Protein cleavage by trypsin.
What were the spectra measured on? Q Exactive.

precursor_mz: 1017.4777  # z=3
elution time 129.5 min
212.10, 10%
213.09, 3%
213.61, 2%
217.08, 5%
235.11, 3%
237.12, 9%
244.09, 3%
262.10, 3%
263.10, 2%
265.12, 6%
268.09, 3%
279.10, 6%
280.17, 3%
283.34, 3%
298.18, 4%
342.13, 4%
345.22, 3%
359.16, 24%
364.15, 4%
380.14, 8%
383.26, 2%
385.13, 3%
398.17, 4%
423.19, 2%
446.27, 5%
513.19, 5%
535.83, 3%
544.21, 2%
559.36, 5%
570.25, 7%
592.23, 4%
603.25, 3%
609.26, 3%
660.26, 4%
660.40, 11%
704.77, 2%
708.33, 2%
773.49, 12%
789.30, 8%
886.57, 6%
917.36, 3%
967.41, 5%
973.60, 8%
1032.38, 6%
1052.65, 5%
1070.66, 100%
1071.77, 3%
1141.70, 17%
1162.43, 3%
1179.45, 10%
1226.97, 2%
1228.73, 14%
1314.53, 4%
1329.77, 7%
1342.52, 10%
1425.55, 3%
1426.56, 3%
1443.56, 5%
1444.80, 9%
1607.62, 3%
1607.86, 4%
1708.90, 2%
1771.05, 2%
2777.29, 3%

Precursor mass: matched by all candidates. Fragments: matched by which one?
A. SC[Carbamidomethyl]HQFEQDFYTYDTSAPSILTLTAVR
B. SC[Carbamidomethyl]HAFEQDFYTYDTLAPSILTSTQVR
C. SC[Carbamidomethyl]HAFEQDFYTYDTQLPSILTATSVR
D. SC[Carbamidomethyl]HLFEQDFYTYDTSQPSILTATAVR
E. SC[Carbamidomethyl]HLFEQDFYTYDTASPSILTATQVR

Choice A (SC[Carbamidomethyl]HQFEQDFYTYDTSAPSILTLTAVR). How many b and y ions match? 23 for A, 3 for B, 3 for C, 4 for D and 2 for E.

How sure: secure
Annotation:
345.22 y(3)
446.27 y(4)
559.36 y(5)
660.40 y(6)
773.49 y(7)
886.57 y(8)
973.60 y(9)
1070.66 y(10)
535.83 y(10)++
1141.70 y(11)
1228.73 y(12)
1329.77 y(13)
1444.80 y(14)
1607.86 y(15)
385.13 b(3)
513.19 b(4)
660.26 b(5)
789.30 b(6)
917.36 b(7)
1032.38 b(8)
1179.45 b(9)
1342.52 b(10)
1443.56 b(11)
1052.65 y(10)-H2O
1162.43 b(9)-NH3
1425.55 b(11)-H2O
1314.53 a(10)
217.08 internal DT
235.11 internal DF-CO
237.12 internal YT-CO
244.09 internal QD
263.10 internal DF
265.12 internal YT
279.10 internal YD
280.17 internal PSI-H2O
298.18 internal PSI
380.14 internal TYD
1426.56 b(11)-H2O iso1